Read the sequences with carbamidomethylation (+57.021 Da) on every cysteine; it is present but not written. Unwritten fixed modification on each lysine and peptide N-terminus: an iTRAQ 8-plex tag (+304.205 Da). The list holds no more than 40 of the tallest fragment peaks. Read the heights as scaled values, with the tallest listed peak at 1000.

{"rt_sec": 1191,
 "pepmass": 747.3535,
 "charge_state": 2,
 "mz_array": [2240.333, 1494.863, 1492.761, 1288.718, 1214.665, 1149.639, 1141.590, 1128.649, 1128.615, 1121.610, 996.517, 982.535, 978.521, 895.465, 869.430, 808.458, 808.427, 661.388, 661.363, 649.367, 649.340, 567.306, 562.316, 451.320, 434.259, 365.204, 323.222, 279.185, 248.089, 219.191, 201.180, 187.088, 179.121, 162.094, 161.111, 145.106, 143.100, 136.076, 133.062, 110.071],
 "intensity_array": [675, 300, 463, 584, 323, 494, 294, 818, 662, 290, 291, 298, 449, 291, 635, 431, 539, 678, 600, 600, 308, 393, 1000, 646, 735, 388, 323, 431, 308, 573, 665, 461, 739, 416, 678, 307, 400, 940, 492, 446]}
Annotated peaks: 133.062 -> y1 | 136.076 -> imm Y | 248.089 -> y2 | 434.259 -> b1 | 562.316 -> b2 | 661.388 -> b3 | 808.458 -> b4 | 978.521 -> b6-H2O | 996.517 -> b6 | 1141.590 -> b7-H2O
Best candidate: EQVFSTYSDN
How sure: secure
Mods: only the fixed ones; Formula: C58[13C]7H96N15[15N]O24; Calculated monoisotopic mass: 1492.6989 Da; Intensity explained: 28%; Bonds covered: 7 of 9; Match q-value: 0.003; Specificity: one end was not made by the enzyme; Stretches of unproven order: S5-T6, Y7-S8

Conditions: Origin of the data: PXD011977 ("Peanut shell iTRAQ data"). Taxonomy: Arachis hypogaea. Protein digestion was performed with trypsin. The peptides were measured on TripleTOF 5600.